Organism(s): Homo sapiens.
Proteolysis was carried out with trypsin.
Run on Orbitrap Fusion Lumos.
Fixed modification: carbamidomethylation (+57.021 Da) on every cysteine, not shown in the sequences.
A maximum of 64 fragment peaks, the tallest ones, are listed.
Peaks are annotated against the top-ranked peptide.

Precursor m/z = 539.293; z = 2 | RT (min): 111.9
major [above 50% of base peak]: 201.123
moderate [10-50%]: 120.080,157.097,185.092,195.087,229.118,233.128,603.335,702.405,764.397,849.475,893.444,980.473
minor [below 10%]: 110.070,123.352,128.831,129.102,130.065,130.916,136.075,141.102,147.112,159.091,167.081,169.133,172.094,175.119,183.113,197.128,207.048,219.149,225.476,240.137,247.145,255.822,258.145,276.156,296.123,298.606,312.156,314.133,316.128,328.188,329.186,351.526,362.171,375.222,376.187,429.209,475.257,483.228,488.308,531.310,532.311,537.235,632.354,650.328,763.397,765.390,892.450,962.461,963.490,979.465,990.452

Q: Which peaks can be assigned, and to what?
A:
147.112 y1 +K
276.156 y2 +E
375.222 y3 +V
488.308 y4 +L
603.335 y5 +D
702.405 y6 +V
849.475 y7 +F
229.118 b2 +DL
376.187 b3 +F
475.257 b4 +V
129.102 y1-H2O
258.145 y2-H2O
201.123 a2
219.149 FV-CO internal
247.145 FV internal
328.188 VDL internal
362.171 FVD internal
120.080 imm(F)

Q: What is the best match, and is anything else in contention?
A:
- DLFVDLVEK - very strong

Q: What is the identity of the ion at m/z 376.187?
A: The signal at m/z 376.187 corresponds to b3, namely the first 3 residues (DLF), charge 1+.

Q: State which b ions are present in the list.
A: b2, b3 and b4.